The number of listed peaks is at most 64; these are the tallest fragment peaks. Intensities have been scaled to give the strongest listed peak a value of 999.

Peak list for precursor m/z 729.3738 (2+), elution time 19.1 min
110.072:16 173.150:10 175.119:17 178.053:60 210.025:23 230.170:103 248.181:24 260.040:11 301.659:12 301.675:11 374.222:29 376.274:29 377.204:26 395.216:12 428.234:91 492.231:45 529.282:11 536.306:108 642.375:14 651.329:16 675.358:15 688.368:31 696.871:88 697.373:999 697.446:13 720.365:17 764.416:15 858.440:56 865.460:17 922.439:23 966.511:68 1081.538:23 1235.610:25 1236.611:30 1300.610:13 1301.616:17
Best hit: (+229.16)-M(+15.99)N(+0.98)TTLDC(+57.02)K(+229.16) (99%)
Calculated mass: 1456.7307 Da
Precursor mass error: +1.6 ppm
Bond coverage: 7 of 7
Protein: Sulfurtransferase-like selenium metabolism protein YedF (yedF, A0ABX6NBY2)
Protein's organism: Oceanidesulfovibrio marinus
Order not shown by the fragments: none
Ions assigned:
110.072 16 n/a
173.150 10 n/a
175.119 17 n/a
178.053 60 n/a
210.025 23 n/a
230.170 103 cleaved tag
248.181 24 n/a
260.040 11 n/a
301.659 12 n/a
301.675 11 n/a
374.222 29 n/a
376.274 29 y1
377.204 26 b1
395.216 12 n/a
428.234 91 b2-CH4SO
492.231 45 b2
529.282 11 b3-CH4SO
536.306 108 y2
642.375 14 n/a
651.329 16 y3
675.358 15 n/a
688.368 31 n/a
696.871 88 n/a
697.373 999 prec-CH4SO++
697.446 13 n/a
720.365 17 prec-H2O++
764.416 15 y4
858.440 56 b6-CH4SO
865.460 17 y5
922.439 23 b6
966.511 68 y6
1081.538 23 y7
1235.610 25 n/a
1236.611 30 n/a
1300.610 13 n/a
1301.616 17 n/a

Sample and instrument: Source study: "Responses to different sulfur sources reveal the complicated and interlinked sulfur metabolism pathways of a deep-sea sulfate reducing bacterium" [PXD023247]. Taxon: Oceanidesulfovibrio marinus. The sample: run type: fraction series; strain: CS1; material: cells. The proteins were cleaved with trypsin. Instrument: Q Exactive Plus (fragmentation by HCD).